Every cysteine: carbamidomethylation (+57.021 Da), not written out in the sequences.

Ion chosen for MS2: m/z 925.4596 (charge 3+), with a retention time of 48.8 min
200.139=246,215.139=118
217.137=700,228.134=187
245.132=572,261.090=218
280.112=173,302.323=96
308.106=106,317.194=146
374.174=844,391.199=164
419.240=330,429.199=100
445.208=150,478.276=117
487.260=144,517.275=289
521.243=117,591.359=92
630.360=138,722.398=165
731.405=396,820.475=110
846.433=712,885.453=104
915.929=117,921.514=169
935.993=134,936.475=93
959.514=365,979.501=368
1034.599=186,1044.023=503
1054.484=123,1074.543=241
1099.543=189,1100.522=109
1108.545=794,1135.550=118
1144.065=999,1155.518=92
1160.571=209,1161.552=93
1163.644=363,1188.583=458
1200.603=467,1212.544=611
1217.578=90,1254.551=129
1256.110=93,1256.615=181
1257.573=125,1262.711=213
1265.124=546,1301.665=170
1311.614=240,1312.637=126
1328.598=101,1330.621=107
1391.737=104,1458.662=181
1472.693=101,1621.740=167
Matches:
1. LMELAEESTRGPSALNDIDTIAEAAR as its M+1 isotope (90%)
Formula: C115H193N33O44S; Theoretical neutral mass: 2772.3600 Da; Residues the ladder does not order: L1-M2, P12-A14, A22-E23, A24-R26
Identified fragments:
- y_3, 317.194
- y_5, 517.275
- y_6, 630.360
- y_7, 731.405
- y_8, 846.433
- y_9, 959.514
- y_10, 1074.543
- y_11, 1188.583
- y_12, 1301.665
- y_17++, 885.453
- y_18++, 935.993
- y_19++, 979.501
- y_20++, 1044.023
- y_21++, 1108.545
- y_22++, 1144.065
- y_23++, 1200.603
- y_24++, 1265.124
- b_2, 245.132
- b_3, 374.174
- b_4, 487.260
- b_10, 1160.571
- b_11, 1217.578
- b_14, 1472.693
- y_21-H2O++, 1099.543
- y_22-NH3++, 1135.550
- y_24-NH3++, 1256.615
- b_24-NH3++, 1256.110
- a_2, 217.137
- internal LN-CO, 200.139
- internal TI, 215.139
- internal LN, 228.134
- internal ME, 261.090
- internal MELA, 445.208

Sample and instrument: This sample is of Giardia duodenalis assemblage B origin. Trophozoite pellets lysed in 8 M urea, reduced, alkylated, acetone precipitated, trypsin digested; 500 ng injected in triplicate on EASY-nLC 1000 C18 60 min gradient, Q Exactive HF, top-15 data-dependent acquisition. Sample details: strain: WBC6; material: trophozoites; genotype: wild type (untransfected); medium: modified TYI-S-33. Digestion: trypsin. Instrument: Q Exactive HF, HCD.